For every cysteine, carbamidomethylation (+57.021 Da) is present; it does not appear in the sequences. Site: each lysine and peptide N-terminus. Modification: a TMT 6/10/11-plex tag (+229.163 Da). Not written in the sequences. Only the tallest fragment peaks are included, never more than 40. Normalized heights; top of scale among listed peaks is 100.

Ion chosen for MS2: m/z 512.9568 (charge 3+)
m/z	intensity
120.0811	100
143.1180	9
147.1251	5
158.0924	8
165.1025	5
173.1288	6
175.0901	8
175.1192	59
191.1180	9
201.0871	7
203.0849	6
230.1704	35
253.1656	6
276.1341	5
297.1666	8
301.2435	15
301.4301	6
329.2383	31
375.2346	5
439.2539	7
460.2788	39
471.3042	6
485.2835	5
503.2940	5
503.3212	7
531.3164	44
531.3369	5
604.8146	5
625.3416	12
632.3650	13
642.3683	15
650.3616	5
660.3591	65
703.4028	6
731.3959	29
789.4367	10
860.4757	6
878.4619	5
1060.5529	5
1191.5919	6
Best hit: VMAEAFQSLRR 0.99
PTMs: only the fixed ones | Formula: C64[13C]4H114N19[15N]O18S | Calculated mass: 1535.8445 Da | Backbone bonds with an ion: 8 of 10 | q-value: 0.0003 | Species: Mus musculus | Precursor neutral mass: 1535.849 Da | Order not shown by the fragments: S8-R10
Labelled peaks: {"F immonium": 120.0811, "b(4)": 660.3591, "y(1)": 175.1192, "b(3)": 531.3164, "b(2)": 460.2788, "intact tag": 230.1704, "b(1)": 329.2383, "b(5)": 731.3959, "a(1)": 301.2435, "y(5)-NH3": 642.3683, "a(4)": 632.3650, "y(6)-NH3": 789.4367, "y(1)-NH3": 158.0924, "internal MA-CO": 175.0901, "a(3)": 503.3212, "internal AE": 201.0871, "y(7)²⁺": 439.2539, "internal MA": 203.0849, "y(7)-NH3": 860.4757, "y(10)-NH3": 1191.5919, "a(5)": 703.4028, "y(4)": 531.3369, "internal QSLR": 485.2835, "b(6)": 878.4619, "y(10)²⁺": 604.8146, "y(9)-NH3": 1060.5529, "internal FQ": 276.1341}

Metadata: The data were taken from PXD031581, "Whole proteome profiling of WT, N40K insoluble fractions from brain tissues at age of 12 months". Source organism: Mus musculus. Recorded for this sample: run type: fraction series; material: hippocampus; time: 12 months of age; extract: RIPA-insoluble fraction (8 M urea, 2% SDS); tmt mix: wild type and N40K transgenic; fraction: 29. Digestion: trypsin. Recorded with HCD fragmentation (instrument: Q Exactive HF).